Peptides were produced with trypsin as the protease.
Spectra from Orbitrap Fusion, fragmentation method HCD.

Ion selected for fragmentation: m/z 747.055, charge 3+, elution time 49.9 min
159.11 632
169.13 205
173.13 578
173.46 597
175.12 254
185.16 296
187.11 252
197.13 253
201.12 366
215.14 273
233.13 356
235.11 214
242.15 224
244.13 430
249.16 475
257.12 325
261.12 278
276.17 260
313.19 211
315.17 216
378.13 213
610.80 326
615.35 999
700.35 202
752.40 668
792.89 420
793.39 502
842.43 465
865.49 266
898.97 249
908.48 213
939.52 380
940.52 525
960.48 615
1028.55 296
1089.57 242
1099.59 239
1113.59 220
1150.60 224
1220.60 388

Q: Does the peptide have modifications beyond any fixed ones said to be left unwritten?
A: No.

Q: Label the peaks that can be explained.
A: 159.11 -> a2 | 175.12 -> y1 | 187.11 -> b2 | 235.11 -> int. AY | 242.15 -> int. QL | 244.13 -> b3 | 257.12 -> int. GAQ | 276.17 -> y2 | 313.19 -> int. AQL | 315.17 -> b4 | 615.35 -> y5 | 700.35 -> y12^2 | 752.40 -> y6 | 792.89 -> y14^2 | 793.39 -> y14^2+i | 842.43 -> y15^2 | 865.49 -> y7 | 898.97 -> y16^2 | 1028.55 -> y8 | 1099.59 -> y9

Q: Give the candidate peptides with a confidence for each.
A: SVGAQLVNANGEAYIHPLETR
P(correct): 0.99
Close rivals: -

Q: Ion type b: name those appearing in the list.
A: b2, b3 and b4.

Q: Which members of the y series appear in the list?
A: y1, y2, y5, y6, y7, y8, y9, y12, y14, y15 and y16.

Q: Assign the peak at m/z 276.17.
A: You are looking at y2 at m/z 276.17, which corresponds to the last 2 residues (TR), charge 1+.